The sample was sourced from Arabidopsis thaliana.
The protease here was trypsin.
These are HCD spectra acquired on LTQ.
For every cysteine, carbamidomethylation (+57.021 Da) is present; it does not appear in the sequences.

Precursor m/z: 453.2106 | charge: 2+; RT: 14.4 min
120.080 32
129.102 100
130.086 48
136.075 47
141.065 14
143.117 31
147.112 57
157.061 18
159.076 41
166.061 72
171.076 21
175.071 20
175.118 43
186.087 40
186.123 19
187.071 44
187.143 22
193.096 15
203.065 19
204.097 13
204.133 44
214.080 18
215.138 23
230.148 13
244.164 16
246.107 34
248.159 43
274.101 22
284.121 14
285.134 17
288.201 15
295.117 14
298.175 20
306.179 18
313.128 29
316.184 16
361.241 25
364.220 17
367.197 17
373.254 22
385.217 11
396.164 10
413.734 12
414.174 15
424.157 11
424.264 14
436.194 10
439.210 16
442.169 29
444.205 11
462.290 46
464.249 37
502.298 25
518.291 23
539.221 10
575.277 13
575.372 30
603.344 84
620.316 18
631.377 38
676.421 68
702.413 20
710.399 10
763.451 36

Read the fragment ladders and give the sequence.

The uncharged mass of the precursor at m/z 453.2106 (2+) is 904.407 Da.

Beginning at water plus a proton (19.018), read the y ions from the C-terminus:
y1 147.112: +128.094 = K
y2 204.133: +57.021 = G
y3 367.197: +163.064 = Y
y4 464.249: +97.052 = P
What is left from the last y ion to MH+: 441.16 = a gap, not read here

The b ions, taken from the N-terminus, build up from a proton (1.007):
b1 166.061: +165.054 = H with the terminal +27.99
b2 313.128: +147.067 = F
b3 442.169: +129.041 = E
b4 539.221: +97.052 = P
From the final b ion to the whole peptide (MH+ minus water): 348.18 = a gap, not read here

The matched sequence, [+27.9949]-HFEPYGK, has a theoretical mass of 904.408 Da.

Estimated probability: 0.90
Annotated peaks: {"y1+": 147.112, "y2+": 204.133, "y3+": 367.197, "y4+": 464.249, "b1+": 166.061, "b2+": 313.128, "b3+": 442.169, "b4+": 539.221, "y1-H2O+": 129.102, "y1-NH3+": 130.086, "y2-H2O+": 186.123, "y5-H2O+": 575.277, "b2-H2O+": 295.117, "b3-H2O+": 424.157, "a2+": 285.134, "a3+": 414.174, "precursor-H2O++": 444.205, "immonium F": 120.080, "immonium Y": 136.075}